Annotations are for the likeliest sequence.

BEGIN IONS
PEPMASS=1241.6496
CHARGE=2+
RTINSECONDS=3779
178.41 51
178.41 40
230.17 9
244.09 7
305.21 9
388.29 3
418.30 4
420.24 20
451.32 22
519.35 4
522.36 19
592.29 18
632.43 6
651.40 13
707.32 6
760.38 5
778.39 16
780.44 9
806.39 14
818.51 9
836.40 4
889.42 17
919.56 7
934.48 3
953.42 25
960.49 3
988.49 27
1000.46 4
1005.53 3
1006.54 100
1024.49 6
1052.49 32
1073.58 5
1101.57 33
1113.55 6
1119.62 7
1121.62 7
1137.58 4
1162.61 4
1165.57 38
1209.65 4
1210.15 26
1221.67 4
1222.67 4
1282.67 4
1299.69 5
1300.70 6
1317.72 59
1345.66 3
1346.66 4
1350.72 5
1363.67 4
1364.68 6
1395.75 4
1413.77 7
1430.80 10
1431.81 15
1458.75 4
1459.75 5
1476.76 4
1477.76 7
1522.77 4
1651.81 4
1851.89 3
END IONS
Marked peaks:
305.21  cleaved tag
420.24  b1
451.32  y1
522.36  y2
592.29  b3
651.40  y3
707.32  b4
778.39  a5
780.44  y4
806.39  b5
889.42  b6-CH4SO
953.42  b6
988.49  b7-CH4SO
1006.54  y6
1024.49  a7
1052.49  b7
1101.57  b8-CH4SO
1119.62  y7
1137.58  a8
1165.57  b8
1209.65  p-CH4SO++
1300.70  y9-NH3
1317.72  y9
1345.66  b10-H2O
1346.66  b10-H2O isotope
1363.67  b10
1364.68  b10 isotope
1430.80  y10
1431.81  y10 isotope
1458.75  b11-H2O
1459.75  b11-H2O isotope
1476.76  b11
Top hit: (+304.21)-DGDS(+27.99)VM(+15.99)VLPTIPEEEAK(+304.21) 0.90
Modifications: a TMTpro tag on the N-terminus, formylation on S4, oxidation on M6 and a TMTpro tag on K17
Formula: C95[13C]14H178N20[15N]4O38S
Precursor error: +1.6 ppm
Cleavages seen: 13 of 16
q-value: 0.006
Organism: Homo sapiens
Measured neutral mass: 2481.285 Da
Order not fixed by the main ion series: G2-D3, P9-T10, P12-E13

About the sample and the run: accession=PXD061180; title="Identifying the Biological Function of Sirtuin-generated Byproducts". This sample is of Homo sapiens origin. The sample: strain: HCT116; material: cell lysate; extract: soluble fraction after 48-58 °C heat gradient; multiplexed treatments: water control, O-acetyl-ADP-ribose, ADP-ribose, nicotinamide, NAD, AMP (1 mM each). Protein cleavage by trypsin. The measurements used Orbitrap Fusion Lumos as the mass spectrometer and HCD for fragmentation.